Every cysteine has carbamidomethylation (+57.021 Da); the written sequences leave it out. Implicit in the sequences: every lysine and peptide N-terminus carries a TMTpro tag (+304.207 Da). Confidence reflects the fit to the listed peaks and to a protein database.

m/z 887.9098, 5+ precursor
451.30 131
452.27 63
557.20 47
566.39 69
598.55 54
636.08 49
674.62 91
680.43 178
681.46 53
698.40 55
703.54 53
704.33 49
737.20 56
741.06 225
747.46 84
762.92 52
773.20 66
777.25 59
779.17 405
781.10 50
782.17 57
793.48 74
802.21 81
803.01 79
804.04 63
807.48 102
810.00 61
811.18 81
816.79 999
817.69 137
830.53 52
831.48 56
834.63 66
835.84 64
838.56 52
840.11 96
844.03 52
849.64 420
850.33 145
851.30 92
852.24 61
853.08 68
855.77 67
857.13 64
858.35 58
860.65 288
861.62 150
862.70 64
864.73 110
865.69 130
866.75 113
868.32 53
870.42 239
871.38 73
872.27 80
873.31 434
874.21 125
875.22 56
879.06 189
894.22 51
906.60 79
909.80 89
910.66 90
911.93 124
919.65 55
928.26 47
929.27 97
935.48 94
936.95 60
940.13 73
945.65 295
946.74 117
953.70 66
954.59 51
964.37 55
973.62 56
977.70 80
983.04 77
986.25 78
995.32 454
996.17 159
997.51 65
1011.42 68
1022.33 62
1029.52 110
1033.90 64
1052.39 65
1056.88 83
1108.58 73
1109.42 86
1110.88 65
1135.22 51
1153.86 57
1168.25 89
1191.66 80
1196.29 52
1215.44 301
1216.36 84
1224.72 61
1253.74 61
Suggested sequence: KKPEQVVALDAQNIVAVSCGEAHTLALNDK
Reliability: 0.99
PTMs: only the fixed ones
Chemical formula: C170[13C]28H332N44[15N]8O58S
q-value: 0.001
Stretches of unproven order: K1-I14, C19-T24
Matched peaks: 816.79 y12^2+ or b14^3+, 995.32 y16^2+, 873.31 b16^3+, 849.64 b15^3+, 1215.44 y8 or b26^3+, 945.65 y15^2+, 860.65 y13^2+, 680.43 y3, 451.30 y1, 864.73 y5, 935.48 b18^3+, 977.70 y6, 793.48 y4, 566.39 y2, 681.46 y3 M+1

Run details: Species: Rattus norvegicus. The sample: material: neurointermediate lobe of pituitary; strain: Sprague Dawley; fraction: 12. Proteins were cut into peptides with trypsin. Data were collected with CID fragmentation on Orbitrap Fusion Lumos. MS2 resolution: low (0.5 m/z tolerance).